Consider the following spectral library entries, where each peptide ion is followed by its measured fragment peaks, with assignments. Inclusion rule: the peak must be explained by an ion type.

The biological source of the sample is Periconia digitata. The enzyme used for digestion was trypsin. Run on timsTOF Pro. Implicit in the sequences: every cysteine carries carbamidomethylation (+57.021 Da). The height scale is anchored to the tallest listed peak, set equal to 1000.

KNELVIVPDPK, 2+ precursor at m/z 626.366
555.310, 33 y5
584.337, 72 b5
668.394, 67 y6
697.421, 95 b6
767.456, 26 y7
796.487, 169 b7
880.553, 23 y8
1008.568, 347 b9
1123.626, 38 y10
1251.720, 1000 precursor
P(correct): 99%

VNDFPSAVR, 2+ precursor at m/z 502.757
312.115, 24 b3-NH3
329.142, 97 b3
432.252, 64 y4
448.216, 60 a4
476.213, 14 b4
511.292, 21 y5-H2O
512.278, 31 y5-NH3
529.306, 1000 y5
676.372, 418 y6
773.392, 11 y7-H2O
791.399, 723 y7
887.433, 15 y8-H2O
905.441, 440 y8
1004.502, 53 precursor
P(correct): 99%

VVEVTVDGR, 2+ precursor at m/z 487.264
446.229, 30 y4
547.280, 190 y5
646.350, 178 y6
775.391, 1000 y7
P(correct): 99%

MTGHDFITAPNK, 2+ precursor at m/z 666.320
358.205, 34 y3
429.242, 16 y4
530.288, 33 y5
643.375, 21 y6
657.311, 13 precursor-H2O++
689.267, 31 b6
790.446, 34 y7
802.348, 40 b7
885.391, 33 b8-H2O
903.395, 19 b8
905.470, 73 y8
956.431, 30 b9-H2O
974.437, 113 b9
1099.551, 53 y10
1183.582, 25 y11-NH3
1200.587, 62 y11
1331.629, 1000 precursor
P(correct): 99%